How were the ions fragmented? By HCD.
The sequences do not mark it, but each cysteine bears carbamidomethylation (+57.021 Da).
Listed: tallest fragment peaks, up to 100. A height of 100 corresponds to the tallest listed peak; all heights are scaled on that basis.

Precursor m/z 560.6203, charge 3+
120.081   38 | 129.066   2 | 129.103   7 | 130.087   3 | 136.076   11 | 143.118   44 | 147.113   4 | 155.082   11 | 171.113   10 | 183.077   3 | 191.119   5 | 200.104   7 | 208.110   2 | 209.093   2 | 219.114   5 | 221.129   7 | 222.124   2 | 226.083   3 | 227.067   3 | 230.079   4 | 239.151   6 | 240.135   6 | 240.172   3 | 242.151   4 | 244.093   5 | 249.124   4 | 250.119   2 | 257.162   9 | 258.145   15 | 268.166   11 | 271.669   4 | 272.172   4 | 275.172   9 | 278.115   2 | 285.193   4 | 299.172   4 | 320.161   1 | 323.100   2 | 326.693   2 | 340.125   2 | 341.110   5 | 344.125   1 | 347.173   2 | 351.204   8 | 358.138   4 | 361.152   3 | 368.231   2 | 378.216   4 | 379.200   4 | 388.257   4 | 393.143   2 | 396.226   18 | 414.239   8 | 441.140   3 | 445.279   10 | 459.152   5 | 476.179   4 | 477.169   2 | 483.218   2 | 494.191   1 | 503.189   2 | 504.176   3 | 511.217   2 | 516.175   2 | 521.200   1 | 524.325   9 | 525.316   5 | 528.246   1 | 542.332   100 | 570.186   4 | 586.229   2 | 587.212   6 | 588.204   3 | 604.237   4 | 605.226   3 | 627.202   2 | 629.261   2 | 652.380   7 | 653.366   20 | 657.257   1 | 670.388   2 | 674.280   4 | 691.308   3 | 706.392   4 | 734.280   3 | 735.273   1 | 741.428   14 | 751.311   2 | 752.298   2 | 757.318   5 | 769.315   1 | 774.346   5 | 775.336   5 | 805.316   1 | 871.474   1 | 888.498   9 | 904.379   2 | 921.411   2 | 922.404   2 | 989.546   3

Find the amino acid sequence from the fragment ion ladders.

Precursor: m/z 560.6203; charge: 3+; neutral mass: 1678.839 Da.

The y-ion series, read from the C-terminus, with a start of 19.018 (water plus a proton):
y1 147.113: +128.095 = K
y2 275.172: +128.059 = Q
y3 388.257: +113.085 = L/I
y4 445.279: +57.022 = G
y5 542.332: +97.053 = P
y6 670.388: +128.056 = Q
y7 741.428: +71.040 = A
y8 888.498: +147.070 = F
y9 989.546: +101.048 = T
What remains between the final y ion and the whole peptide (MH+)? 690.30 = unidentified residues

We read the b series from the N-terminus, starting from a proton (1.007):
b2 171.113: +170.106 = a gap that fits A + V, or G + L/I (order open)
b3 299.172: +128.059 = Q
b5 528.246: +229.074 = a gap that fits D + N (order open)
b6 691.308: +163.062 = Y

Reading, N- to C-terminus: (170.106 Da)Q(229.074 Da)YTFAQPGLQK (unresolved stretches are given as masses). Any L could be I.

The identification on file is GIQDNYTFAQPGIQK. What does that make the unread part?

GI weighs 170.106, for the gap of 170.106.
DN weighs 229.070, for the gap of 229.074.
Whole peptide: calculated 1678.831 Da, measured 1678.839.

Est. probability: 99%
Peak annotations: 120.081 immonium F | 129.103 y1-18 | 130.087 y1-17 | 136.076 immonium Y | 143.118 a2 | 147.113 y1 | 155.082 int. PG | 171.113 b2 | 191.119 int. FA-28 | 200.104 int. AQ | 219.114 int. FA | 221.129 int. TF-28 | 230.079 int. DN | 242.151 int. IQ | 244.093 int. QD | 249.124 int. TF | 250.119 int. NY-28 | 257.162 y2-18 | 258.145 y2-17 | 268.166 int. PGI | 271.669 y5^2 | 275.172 y2 | 278.115 int. NY | 299.172 b3 | 320.161 int. TFA | 347.173 int. FAQ | 358.138 int. QDN | 388.257 y3 | 393.143 int. DNY | 396.226 int. QPGI | 445.279 y4 | 494.191 int. DNYT | 511.217 b5-17 | 521.200 int. QDNY | 528.246 b5 | 542.332 y5 | 653.366 y6-17 | 670.388 y6 | 674.280 b6-17 | 691.308 b6 | 741.428 y7 | 774.346 b7-18 | 775.336 b7-17 | 871.474 y8-17 | 888.498 y8 | 921.411 b8-18 | 922.404 b8-17 | 989.546 y9